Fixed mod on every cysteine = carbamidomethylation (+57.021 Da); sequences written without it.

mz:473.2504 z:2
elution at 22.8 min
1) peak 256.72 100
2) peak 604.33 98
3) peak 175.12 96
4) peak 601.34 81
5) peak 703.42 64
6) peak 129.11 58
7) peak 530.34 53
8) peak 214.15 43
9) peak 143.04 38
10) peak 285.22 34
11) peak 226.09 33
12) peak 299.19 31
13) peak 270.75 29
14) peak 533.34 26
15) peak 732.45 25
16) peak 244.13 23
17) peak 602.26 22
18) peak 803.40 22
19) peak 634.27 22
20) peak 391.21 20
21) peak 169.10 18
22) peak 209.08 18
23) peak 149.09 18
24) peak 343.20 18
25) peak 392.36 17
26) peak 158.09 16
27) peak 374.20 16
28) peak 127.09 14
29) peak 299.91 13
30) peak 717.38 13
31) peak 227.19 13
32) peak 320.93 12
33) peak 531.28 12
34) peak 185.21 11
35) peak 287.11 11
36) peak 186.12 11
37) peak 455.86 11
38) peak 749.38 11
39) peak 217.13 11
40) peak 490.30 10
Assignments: {"y1": 175.12, "y5": 530.34, "y6": 601.34, "y7": 732.45, "y8": 803.40, "b2": 143.04, "b3": 214.15, "y1-NH3": 158.09, "y5 13C": 531.28, "y6 13C": 602.26}
Peptide candidates:
  AAAMAGAQVR [near certain]
Modified residues: none | Chemical formula: C38H68N14O12S | Monoisotopic mass: 944.4862 Da | Backbone bonds with an ion: 5 of 9 | Observed mass: 944.486 Da | Order not shown by the fragments: G6-V9

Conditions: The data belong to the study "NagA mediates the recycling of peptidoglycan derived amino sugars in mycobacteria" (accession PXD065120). Origin (species): Mycolicibacterium smegmatis. Sample details: material: whole cells; medium: Middlebrook 7H9; time: mid-exponential phase (OD600 0.8); genotype: nagA deletion mutant. Proteins were proteolysed with trypsin. Instrument used: Orbitrap Fusion. Fragment tolerance: 0.5 m/z.